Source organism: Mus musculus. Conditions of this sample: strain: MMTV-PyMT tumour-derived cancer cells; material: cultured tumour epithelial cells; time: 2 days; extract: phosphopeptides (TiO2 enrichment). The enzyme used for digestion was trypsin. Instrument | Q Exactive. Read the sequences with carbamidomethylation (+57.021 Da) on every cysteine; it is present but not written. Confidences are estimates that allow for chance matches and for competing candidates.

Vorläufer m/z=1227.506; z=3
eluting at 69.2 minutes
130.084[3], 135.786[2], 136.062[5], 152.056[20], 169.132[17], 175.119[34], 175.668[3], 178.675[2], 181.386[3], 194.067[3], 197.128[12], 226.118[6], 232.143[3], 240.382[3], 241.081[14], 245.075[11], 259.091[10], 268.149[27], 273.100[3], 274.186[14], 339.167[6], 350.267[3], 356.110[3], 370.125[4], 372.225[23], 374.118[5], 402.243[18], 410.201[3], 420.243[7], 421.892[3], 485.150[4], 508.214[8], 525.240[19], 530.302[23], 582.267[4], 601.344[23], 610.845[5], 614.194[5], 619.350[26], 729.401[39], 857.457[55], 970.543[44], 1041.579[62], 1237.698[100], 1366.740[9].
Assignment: GNNS[Phospho]AVGS[Phospho]NADLT[Phospho]IEEDEEEEPVALQQAQQVR
Match probability: 0.85
Not ruled out: none in contention
Modifications: phosphorylation on S4, phosphorylation on S8 and phosphorylation on T13 | Formula: C140H229N42O68P3 | Monoisotopic mass: 3679.4965 Da | Protein's organism: Mus musculus
Fragment assignments: y1 175.119, y2 274.186, y3 402.243, y4 530.302, y5 601.344, y6 729.401, y7 857.457, y8 970.543, y9 1041.579, y11 1237.698, y11²⁺ 619.350, y12 1366.740, y11-NH3²⁺ 610.845, b6-H3PO4 525.240, b7-H3PO4 582.267, internal-PV-CO 169.132, internal-PV 197.128, internal-EE-H2O 241.081, internal-ED 245.075, internal-EE 259.091, internal-EED-H2O 356.110, internal-EED 374.118